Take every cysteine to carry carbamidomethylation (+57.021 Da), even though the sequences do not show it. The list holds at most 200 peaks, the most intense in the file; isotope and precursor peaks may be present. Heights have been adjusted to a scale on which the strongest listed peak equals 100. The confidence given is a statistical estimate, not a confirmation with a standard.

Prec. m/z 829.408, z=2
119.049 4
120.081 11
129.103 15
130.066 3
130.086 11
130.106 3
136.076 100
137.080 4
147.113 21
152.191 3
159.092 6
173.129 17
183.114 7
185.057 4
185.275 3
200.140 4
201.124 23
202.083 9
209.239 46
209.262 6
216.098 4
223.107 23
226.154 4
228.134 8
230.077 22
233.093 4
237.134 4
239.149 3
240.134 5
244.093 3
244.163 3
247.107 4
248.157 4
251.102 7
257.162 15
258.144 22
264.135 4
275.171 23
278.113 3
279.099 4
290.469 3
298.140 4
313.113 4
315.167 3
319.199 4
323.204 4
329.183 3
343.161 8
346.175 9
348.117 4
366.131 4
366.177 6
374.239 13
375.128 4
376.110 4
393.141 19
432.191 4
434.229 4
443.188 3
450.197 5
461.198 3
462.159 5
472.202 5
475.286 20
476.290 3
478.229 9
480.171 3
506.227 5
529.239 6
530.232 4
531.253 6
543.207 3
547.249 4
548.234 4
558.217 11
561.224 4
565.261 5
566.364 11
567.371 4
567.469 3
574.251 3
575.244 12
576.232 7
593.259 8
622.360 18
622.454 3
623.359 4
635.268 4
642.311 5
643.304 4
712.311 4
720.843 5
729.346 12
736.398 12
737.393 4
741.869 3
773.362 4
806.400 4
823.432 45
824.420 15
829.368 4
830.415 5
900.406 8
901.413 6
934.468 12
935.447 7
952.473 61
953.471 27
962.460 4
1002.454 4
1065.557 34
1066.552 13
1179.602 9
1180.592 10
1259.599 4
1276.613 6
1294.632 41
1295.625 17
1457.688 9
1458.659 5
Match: ISYNN[+0.9840]IESNFTVQK - more likely than not; ISYN[+0.9840]NIESNFTVQK - less likely
These differ only in where the modification sits.
Precursor neutral mass: 1656.801 Da
Labelled peaks (best match):
mz,ion
120.081,immonium F
129.103,y1-18
130.086,y1-17
130.106,y1-18 13C
136.076,immonium Y
137.080,immonium Y 13C
147.113,y1
173.129,a2
183.114,b2-18
200.140,int VQ-28
201.124,b2
202.083,int SN
223.107,int SY-28
228.134,int VQ
230.077,int NN[+0.9840]
233.093,int SY-18
251.102,int SY
257.162,y2-18
258.144,y2-17
275.171,y2
278.113,int YN
329.183,int TVQ
343.161,int NN[+0.9840]I
346.175,b3-18
374.239,y3
393.141,int YNN[+0.9840]
450.197,int SNFT
461.198,b4-17
472.202,int NN[+0.9840]IE
475.286,y4
476.290,y4 13C
478.229,b4
480.171,int SYNN[+0.9840]
506.227,int YNN[+0.9840]I
565.261,a5
575.244,b5-18
576.232,b5-17
593.259,b5
622.360,y5
623.359,y5 13C
720.843,y12-17^2
729.346,y12^2
736.398,y6
737.393,y6 13C
806.400,y7-17
823.432,y7
934.468,y8-18
935.447,y8-17
952.473,y8
953.471,y8 13C
1065.557,y9
1066.552,y9 13C
1180.592,y10
1276.613,y11-18
1294.632,y11
1295.625,y11 13C
1457.688,y12

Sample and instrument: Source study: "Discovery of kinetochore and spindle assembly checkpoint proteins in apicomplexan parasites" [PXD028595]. Derived from Plasmodium berghei anka. Recorded for this sample: strain: ANKA; extract: immunoprecipitation (on-bead digest). MS used: Q Exactive HF.